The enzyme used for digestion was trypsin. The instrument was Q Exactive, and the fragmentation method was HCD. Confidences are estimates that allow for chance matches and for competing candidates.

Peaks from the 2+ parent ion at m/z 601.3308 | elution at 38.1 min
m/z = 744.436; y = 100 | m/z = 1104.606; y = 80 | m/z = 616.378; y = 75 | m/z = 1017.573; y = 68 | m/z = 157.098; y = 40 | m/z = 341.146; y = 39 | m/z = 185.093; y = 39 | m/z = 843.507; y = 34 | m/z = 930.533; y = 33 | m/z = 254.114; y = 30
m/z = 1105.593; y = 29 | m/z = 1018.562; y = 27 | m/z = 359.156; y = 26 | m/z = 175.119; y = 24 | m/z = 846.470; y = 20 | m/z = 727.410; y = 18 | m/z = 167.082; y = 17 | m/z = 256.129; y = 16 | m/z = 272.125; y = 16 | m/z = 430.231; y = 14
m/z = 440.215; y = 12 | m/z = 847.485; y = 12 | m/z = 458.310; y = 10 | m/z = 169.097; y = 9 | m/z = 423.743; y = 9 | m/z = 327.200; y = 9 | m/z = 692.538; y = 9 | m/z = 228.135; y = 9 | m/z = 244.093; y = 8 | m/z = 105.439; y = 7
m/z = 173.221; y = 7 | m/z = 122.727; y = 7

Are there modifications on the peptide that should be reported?
No modifications to list.

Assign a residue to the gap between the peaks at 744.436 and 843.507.
Taking the difference yields 99.071, in agreement with valine (V), residue mass 99.068.

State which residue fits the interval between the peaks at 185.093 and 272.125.
Gap 87.032: serine (S), residue mass 87.032.

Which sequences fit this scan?
PSSSVQGTGLIR
Confidence in the match: almost certain, 99%

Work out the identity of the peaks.
175.119 [y1], 458.310 [y4], 616.378 [y6], 744.436 [y7], 843.507 [y8], 930.533 [y9], 1017.573 [y10], 1104.606 [y11], 185.093 [b2], 272.125 [b3], 359.156 [b4], 727.410 [y7-NH3], 167.082 [b2-H2O], 254.114 [b3-H2O], 341.146 [b4-H2O], 440.215 [b5-H2O], 157.098 [a2], 228.135 [int(VQ)]

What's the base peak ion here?
The ion y7 accounts for m/z 744.436: the last 7 residues (QGTGLIR), charge 1+.

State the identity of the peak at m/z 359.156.
The annotation at m/z 359.156 is b4, which stands for the first 4 residues (PSSS), charge 1+.

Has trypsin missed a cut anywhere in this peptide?
No missed sites.

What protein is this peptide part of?
Rho GTPase-activating protein 12 (ARHGAP12, Q8IWW6), residues 119 to 130.